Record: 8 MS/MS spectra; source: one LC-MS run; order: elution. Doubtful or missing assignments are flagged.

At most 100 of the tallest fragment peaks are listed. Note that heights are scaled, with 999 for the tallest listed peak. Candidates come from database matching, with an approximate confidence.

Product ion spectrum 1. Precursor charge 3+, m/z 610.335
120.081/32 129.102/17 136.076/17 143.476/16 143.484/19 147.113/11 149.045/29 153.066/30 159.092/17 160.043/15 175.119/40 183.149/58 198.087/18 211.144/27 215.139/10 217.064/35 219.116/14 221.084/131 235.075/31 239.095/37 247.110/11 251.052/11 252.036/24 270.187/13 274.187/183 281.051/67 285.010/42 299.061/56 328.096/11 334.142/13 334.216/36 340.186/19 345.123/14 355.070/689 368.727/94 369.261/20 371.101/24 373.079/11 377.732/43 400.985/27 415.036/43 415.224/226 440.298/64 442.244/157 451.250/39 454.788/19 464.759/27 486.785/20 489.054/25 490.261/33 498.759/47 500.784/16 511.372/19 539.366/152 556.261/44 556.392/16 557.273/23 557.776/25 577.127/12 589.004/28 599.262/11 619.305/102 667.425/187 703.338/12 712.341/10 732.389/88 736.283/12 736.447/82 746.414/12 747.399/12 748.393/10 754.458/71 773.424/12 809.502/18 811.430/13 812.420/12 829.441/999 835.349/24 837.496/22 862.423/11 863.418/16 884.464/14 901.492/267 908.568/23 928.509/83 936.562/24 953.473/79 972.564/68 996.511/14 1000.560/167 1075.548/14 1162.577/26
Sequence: RLVAVQSM[+15.9949]VPLETDVR (confidence 0.99)
Fragment ions:
ion	m/z
y7+	829.44
b8+	901.49
y7++	415.22
b6+	667.43
y2+	274.19
b9+	1000.56
b8-H2O++	442.24
b5+	539.37
y5+	619.31
b7-H2O++	368.73
y6+	732.39
y8+	928.51
b7-H2O+	736.45
b7+	754.46
a9+	972.56
b4+	440.30
internal-PL-CO	183.15
internal-PLETD	556.26
b7++	377.73
y1+	175.12
b8++	451.25
b6++	334.22
internal-SM[+15.9949]-H2O	217.06
y4+	490.26
internal-SM[+15.9949]	235.08
parent-CH4SO+++	589.00
y8++	464.76
internal-PL	211.14
y10+	1162.58
b9-CH4SO+	936.56
b8-CH4SO+	837.50
b3+	369.26
internal-PLE	340.19
a5+	511.37
b9++	500.78
y9+	1075.55
b8-NH3+	884.46
internal-M[+15.9949]V-CO	219.12
internal-SM[+15.9949]V	334.14
y7-H2O+	811.43
y7-NH3+	812.42
internal-M[+15.9949]V	247.11

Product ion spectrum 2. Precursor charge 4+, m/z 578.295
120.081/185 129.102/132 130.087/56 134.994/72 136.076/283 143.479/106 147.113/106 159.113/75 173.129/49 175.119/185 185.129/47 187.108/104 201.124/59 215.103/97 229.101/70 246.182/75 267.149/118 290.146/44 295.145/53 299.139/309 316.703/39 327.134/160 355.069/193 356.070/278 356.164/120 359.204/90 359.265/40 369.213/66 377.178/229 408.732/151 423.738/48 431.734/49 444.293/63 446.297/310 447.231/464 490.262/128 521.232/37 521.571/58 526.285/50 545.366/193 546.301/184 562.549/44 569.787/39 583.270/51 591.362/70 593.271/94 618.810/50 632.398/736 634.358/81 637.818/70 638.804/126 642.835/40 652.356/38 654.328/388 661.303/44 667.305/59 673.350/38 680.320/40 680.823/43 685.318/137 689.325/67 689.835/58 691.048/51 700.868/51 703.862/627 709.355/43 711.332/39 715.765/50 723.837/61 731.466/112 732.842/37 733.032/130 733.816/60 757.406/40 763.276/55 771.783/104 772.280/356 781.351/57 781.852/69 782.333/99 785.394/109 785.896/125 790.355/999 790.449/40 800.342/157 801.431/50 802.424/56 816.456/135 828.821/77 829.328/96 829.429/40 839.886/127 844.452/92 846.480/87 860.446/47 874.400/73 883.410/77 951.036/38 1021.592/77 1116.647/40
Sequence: IADKN[-17.0265]ADDRFFTSDVSVSLVK (confidence 0.70)
Fragment ions:
ion	m/z
b14++	790.36
y6+	632.40
y4+	446.30
b10+++	377.18
y5+	545.37
imm(F)	120.08
y1-H2O+	129.10
y20+++	733.03
b15++	839.89
b11++	638.80
y7+	731.47
y1+	147.11
b16++	883.41
y2+	246.18
b16-H2O++	874.40
b14-H2O++ isotope	781.85
b12++	689.33
b13-H2O++	723.84
b14-H2O++	781.35
y1-NH3+	130.09
b2+	185.13
b6-NH3++	290.15
b12-H2O++ isotope	680.82
y19+++	709.36
b12-H2O++	680.32
y3+	359.27
b7+	711.33
y6++	316.70
b13++	732.84

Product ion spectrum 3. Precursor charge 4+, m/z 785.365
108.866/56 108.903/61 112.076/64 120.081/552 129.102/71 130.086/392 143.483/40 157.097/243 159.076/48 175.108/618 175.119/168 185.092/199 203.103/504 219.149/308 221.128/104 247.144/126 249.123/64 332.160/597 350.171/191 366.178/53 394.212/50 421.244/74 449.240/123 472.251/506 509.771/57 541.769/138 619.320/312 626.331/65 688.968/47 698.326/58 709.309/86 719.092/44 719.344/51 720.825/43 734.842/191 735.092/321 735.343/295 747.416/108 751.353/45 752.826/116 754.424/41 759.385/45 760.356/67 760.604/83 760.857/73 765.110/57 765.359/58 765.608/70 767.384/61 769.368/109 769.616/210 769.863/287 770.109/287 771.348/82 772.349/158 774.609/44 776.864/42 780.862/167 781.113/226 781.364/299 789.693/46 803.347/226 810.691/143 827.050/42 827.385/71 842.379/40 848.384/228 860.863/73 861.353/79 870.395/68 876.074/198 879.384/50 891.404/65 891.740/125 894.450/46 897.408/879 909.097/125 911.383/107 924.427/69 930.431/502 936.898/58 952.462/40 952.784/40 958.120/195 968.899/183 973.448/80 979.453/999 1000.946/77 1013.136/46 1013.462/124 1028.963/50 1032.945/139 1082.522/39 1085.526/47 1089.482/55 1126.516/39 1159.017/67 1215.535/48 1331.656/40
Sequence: TTFVFLDHLKDTDTSGM[+31.9898]DSTM[+15.9949]KFPAER (confidence 0.85)
Fragment ions:
ion	m/z
y25+++	979.45
y23+++	897.41
a2+	175.11
b3-H2O+	332.16
imm(F)	120.08
y4+	472.25
b2+	203.10
y24+++	930.43
y25++++ isotope	735.09
y5+	619.32
internal-FV-CO	219.15
parent-NH3++++ isotope	781.36
y25++++ 2nd isotope	735.34
parent-CH4SO++++ 3rd isotope	770.11
parent-CH4SO++++ 2nd isotope	769.86
y22+++	848.38
parent-NH3++++	781.11
y14++	803.35
parent-CH4SO++++ isotope	769.62
b2-H2O+	185.09
y25++++	734.84
b3+	350.17
y17++	968.90
y1+	175.12
parent-H2O++++	780.86
y20+++	772.35
y21+++	810.69
y18++	1032.95
y9++	541.77
internal-FV	247.14
y26+++ isotope	1013.46
b4+	449.24
y13++	752.83
parent-CH4SO++++	769.37
y6+	747.42
y16++	911.38
internal-TF-CO	221.13
y12++	709.31
y14-CH4SO++	771.35
y18-CH4SO++	1000.95
a4+	421.24
y15++	860.86
internal-TF	249.12
b13++	767.38
y17-CH4SO++	936.90
y9-CH4SO++	509.77
y19++	1089.48
internal-LDH	366.18
y16-CH4SO++	879.38
internal-FVF	394.21
b18++	1028.96
y21++	1215.54
y18+++	688.97
y7+	894.45
y26+++	1013.14
y13-CH4SO++	720.83
y9+	1082.52

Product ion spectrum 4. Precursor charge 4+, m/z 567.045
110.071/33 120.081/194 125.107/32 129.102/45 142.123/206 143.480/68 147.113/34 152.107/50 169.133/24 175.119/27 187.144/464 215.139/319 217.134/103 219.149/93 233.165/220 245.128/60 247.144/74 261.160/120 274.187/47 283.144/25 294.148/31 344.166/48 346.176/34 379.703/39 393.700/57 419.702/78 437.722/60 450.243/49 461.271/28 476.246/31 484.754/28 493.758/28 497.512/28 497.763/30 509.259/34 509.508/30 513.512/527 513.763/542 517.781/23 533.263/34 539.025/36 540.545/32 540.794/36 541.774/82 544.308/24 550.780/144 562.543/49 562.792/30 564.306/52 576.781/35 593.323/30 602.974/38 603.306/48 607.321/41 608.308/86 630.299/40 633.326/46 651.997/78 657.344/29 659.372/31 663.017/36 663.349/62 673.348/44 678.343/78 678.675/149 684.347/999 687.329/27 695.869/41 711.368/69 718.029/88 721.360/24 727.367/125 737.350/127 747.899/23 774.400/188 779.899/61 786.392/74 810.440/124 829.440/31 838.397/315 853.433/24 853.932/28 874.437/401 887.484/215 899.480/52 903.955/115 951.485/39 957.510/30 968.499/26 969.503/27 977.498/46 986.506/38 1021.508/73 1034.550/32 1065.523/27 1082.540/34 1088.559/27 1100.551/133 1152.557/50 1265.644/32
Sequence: ITPFTFHGVISNITEM[+15.9949]K[+57.0215]EK (confidence 0.55); else ITPFTFHGVISNITEM[+15.9949]KE[+57.0215]K (confidence 0.20)
Fragment ions, taking the likeliest candidate:
ion	m/z
y17+++	684.35
y17++++ isotope	513.76
y17++++	513.51
a2+	187.14
b2+	215.14
y6+	838.40
y7-CH4SO+	887.48
imm(F)	120.08
y6-CH4SO+	774.40
y5+	737.35
y15++	903.96
internal-PF-CO	217.13
y18+++	718.03
y4+	608.31
y6++	419.70
y16+++	652.00
y12++	711.37
y13++	779.90
internal-PF	245.13
y9+	1152.56
parent-H2O++++	562.54
y15+++ isotope	603.31
y16++	977.50
y10++	633.33
y1-H2O+	129.10
y5-CH4SO+	673.35
y7+	951.49
y15+++	602.97
b17-H2O++	986.51
y9++	576.78
y1+	147.11
internal-TPF	346.18
y8++	533.26
imm(H)	110.07
y10+	1265.64
b15++	829.44
y7++	476.25
parent-NH3++++	562.79
y3+	461.27
y14++ isotope	853.93
y8+	1065.52
internal-PFTFHG	687.33
y9-CH4SO+	1088.56
y4-CH4SO+	544.31
y14++	853.43
y13-CH4SO++	747.90

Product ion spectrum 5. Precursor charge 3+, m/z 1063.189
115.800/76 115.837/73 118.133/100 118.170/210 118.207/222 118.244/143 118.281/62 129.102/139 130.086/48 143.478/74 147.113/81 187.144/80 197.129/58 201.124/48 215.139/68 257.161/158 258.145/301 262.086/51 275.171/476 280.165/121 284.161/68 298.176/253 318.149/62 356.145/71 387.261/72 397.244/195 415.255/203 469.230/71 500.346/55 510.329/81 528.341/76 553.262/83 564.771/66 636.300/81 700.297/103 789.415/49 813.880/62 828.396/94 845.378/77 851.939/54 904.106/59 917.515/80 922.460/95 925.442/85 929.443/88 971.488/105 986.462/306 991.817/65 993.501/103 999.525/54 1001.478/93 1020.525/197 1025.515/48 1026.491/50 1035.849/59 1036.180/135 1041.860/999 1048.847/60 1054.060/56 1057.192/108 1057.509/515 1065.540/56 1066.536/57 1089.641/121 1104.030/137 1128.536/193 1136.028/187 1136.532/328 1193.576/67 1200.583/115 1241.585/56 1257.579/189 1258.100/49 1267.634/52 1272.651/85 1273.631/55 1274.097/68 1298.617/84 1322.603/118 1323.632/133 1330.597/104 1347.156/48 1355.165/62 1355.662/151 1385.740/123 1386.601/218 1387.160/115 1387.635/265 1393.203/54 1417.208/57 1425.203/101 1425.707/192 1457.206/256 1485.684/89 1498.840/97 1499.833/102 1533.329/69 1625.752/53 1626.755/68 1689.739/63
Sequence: ITTVLNMKPEEILGM[+31.9898]VEEAAGTKM[+15.9949]YDQK (confidence 0.45); else ITTVLNM[+31.9898]KPEEILGMVEEAAGTKM[+15.9949]YDQK (confidence 0.40)
Fragment ions, taking the likeliest candidate:
ion	m/z
parent-CH4SO+++	1041.86
y9+	1057.51
y2+	275.17
y8+	986.46
y2-NH3+	258.15
b26++	1457.21
b3-H2O+	298.18
b4+	415.26
b4-H2O+	397.24
y10+	1128.54
y11+	1257.58
y2-H2O+	257.16
y24-CH4SO++ isotope	1355.66
y1-H2O+	129.10
y24++	1387.16
parent-H2O+++	1057.19
y9-CH4SO+	993.50
y5+	700.30
y8-CH4SO+	922.46
y6+	828.40
y13+	1485.68
y7+	929.44
y4+	553.26
y5-CH4SO+	636.30
b5-H2O+	510.33
y1+	147.11
a2+	187.14
b5+	528.34
a4+	387.26
internal-PEEI	469.23
internal-PEE	356.15
b2+	215.14
y11-CH4SO+	1193.58
y10++	564.77
y26+++	991.82
y24-CH4SO++	1355.17
b2-H2O+	197.13
a5+	500.35
b15++	851.94
y1-NH3+	130.09

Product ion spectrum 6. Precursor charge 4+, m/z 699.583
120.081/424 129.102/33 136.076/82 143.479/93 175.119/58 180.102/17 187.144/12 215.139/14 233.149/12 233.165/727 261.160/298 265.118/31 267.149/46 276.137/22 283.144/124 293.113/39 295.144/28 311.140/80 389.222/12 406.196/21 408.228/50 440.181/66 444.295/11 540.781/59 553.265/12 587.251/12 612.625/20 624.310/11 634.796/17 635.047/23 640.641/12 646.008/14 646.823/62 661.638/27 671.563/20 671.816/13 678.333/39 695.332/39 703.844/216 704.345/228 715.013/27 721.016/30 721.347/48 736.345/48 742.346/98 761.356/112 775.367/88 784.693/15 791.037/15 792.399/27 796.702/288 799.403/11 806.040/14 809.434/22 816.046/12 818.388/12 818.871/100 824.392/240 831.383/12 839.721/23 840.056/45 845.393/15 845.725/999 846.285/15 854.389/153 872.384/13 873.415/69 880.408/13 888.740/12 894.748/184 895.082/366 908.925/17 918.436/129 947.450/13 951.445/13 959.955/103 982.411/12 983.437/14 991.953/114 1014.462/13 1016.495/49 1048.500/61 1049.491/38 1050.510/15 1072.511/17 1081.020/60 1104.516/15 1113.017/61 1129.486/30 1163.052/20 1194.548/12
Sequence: LFFYEIM[+15.9949]KADDNPDRDW[+31.9898]FGVIR (confidence 0.85)
Fragment ions:
ion	m/z
y20+++	845.73
a2+	233.17
imm(F)	120.08
y21+++ isotope	895.08
b2+	261.16
y19+++	796.70
y11++ isotope	704.35
y11++	703.84
y21+++	894.75
y14++	854.39
y15++	918.44
internal-FY-CO	283.14
y16++	991.95
y12++	761.36
y16-CH4SO++	959.96
y13++	818.87
y18+++	742.35
imm(Y)	136.08
internal-FY	311.14
internal-FYE	440.18
y10++	646.82
y18++	1113.02
y17++	1048.50
y18-CH4SO++	1081.02
y8++	540.78
y1+	175.12
b3+	408.23
y17-CH4SO++	1016.50
internal-FF-CO	267.15
internal-YE	293.11
internal-YE-CO	265.12
internal-FF	295.14
y6-NH3+	792.40
y16+++	661.64
y6+	809.43
internal-M[+15.9949]K	276.14
internal-YEI	406.20
y15+++	612.63
y16-NH3++	983.44
internal-IM[+15.9949]K	389.22
internal-FYEI	553.27
internal-FFYE	587.25
y19++	1194.55
y4+	444.30

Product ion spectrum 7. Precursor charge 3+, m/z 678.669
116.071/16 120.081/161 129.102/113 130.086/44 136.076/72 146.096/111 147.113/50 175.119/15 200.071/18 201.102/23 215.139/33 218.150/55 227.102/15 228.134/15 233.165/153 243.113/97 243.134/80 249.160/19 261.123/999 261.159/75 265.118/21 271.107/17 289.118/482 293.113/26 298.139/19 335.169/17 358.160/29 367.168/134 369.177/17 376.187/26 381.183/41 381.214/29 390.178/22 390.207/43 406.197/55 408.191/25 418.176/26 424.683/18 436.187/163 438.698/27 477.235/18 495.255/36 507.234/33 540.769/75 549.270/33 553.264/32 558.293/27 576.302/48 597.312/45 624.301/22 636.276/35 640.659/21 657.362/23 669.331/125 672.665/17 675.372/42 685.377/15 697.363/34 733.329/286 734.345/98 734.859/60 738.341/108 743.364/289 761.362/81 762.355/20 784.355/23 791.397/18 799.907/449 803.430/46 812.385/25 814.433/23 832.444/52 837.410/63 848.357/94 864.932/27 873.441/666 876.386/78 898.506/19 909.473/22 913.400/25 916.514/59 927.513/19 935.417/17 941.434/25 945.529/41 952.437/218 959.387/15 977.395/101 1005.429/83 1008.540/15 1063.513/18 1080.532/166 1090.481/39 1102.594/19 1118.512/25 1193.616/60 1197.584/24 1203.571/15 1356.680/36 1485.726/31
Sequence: [+26.0157]-DFFIEYLKDVNENYAK (confidence 0.75)
Fragment ions:
ion	m/z
a2+	261.12
y14++	873.44
b2+	289.12
y13++	799.91
y12++	743.36
y8+	952.44
y9+	1080.53
b3+	436.19
imm(F)	120.08
internal-FI-CO	233.17
y1-H2O+	129.10
y6+	738.34
b12-H2O++	761.36
internal-IE	243.13
internal-FI	261.16
y9++	540.77
imm(Y)	136.08
y7+	837.41
y10+	1193.62
internal-IEY	406.20
y2+	218.15
y1+	147.11
y10++	597.31
y1-NH3+	130.09
y11+	1356.68
y4+	495.26
internal-IE-CO	215.14
b4+	549.27
internal-FIEY	553.26
y12+	1485.73
y3+	381.21
y14-NH3++	864.93
internal-EY	293.11
b3-H2O+	418.18
a3+	408.19
b9+	1197.58
y5+	624.30
internal-EY-CO	265.12
y13-NH3++	791.40
y9-NH3+	1063.51
b2-H2O+	271.11
parent-H2O+++	672.67
y8-NH3+	935.42

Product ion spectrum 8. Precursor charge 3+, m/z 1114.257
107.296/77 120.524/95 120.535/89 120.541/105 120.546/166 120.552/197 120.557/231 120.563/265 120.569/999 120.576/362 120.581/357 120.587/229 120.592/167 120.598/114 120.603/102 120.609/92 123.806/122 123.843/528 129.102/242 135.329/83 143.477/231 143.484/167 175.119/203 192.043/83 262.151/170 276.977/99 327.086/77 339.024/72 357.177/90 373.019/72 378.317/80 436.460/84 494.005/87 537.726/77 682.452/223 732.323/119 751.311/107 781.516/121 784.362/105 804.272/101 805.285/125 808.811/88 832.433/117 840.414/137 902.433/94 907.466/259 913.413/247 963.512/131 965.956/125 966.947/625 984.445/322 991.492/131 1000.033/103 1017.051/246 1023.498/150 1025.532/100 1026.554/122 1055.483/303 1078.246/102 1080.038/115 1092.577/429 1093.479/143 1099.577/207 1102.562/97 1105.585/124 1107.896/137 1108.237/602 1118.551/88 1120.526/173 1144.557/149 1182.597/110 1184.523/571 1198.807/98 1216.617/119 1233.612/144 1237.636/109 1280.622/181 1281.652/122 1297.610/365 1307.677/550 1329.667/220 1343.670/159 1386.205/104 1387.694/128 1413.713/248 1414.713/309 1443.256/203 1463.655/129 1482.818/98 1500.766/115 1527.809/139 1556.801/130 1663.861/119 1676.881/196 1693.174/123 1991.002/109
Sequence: KVIDLIVQELAQFYKEDPNALFTLFNDR at M+1 (confidence 0.65)
Fragment ions:
ion	m/z
parent-NH3+++	1108.24
y11+	1307.68
b17++	1017.05
b6+	682.45
y22++	1329.67
y1+	175.12
y14++	840.41
y26++	1556.80
b7+	781.52
y23++	1386.21
y8+	1025.53

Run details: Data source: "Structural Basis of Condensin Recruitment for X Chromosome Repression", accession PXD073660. Species of origin: Caenorhabditis elegans. The study asks how the C. elegans dosage compensation condensin IDC is recruited to the X chromosomes and identifies SDC-3 as an adaptor binding the DPY-27 elbow. Purified recombinant condensin IDC subcomplexes and SDC-3 fragments were cross-linked with BS3 and analysed by cross-linking mass spectrometry to support cryo-EM structural modelling. Sample conditions: treatment: BS3 cross-linking; dose: 0.5 mM BS3; extract: in-gel trypsin digest of cross-linked bands. The proteins were cleaved with trypsin. Which instrument? Orbitrap Ascend.